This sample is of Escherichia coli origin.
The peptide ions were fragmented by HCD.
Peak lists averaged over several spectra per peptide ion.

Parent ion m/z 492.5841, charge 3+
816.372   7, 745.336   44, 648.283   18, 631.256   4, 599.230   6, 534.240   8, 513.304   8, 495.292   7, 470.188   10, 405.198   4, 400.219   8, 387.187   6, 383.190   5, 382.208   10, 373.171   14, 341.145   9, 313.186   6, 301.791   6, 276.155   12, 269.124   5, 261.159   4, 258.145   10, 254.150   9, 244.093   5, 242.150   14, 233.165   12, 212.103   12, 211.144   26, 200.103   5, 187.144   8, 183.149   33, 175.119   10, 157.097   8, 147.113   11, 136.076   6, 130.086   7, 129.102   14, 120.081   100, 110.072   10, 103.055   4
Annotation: 120.081 is immonium F | 745.336 is y6 | 648.283 is y5 | 129.102 is y1-H2O | 373.171 is y6++ | 242.150 is b2 | 276.155 is y2 | 212.103 is PN internal | 233.165 is LF-CO internal | 147.113 is y1 | 382.208 is b4-H2O | 258.145 is y2-H2O | 470.188 is PNEE internal | 341.145 is PNE internal | 513.304 is b5 | 400.219 is b4 | 534.240 is y4 | 495.292 is b5-H2O | 816.372 is y7 | 130.086 is y1-NH3 | 313.186 is b3 | 387.187 is y3-H2O | 599.230 is PNEEE internal | 200.103 is QA internal | 244.093 is NE internal | 383.190 is b4-NH3 | 405.198 is y3 | 261.159 is LF internal | 631.256 is y5-NH3
Candidates, best first:
1) IQASLFAPNEEEK, probability 99%
Mods: none
Formula: C65H102N16O23
Calculated mass: 1474.7304 Da
Share of listed intensity explained: 75%
Cleavages seen: 11 of 12
Source protein: Anthranilate synthase component 1 (trpE, P00895)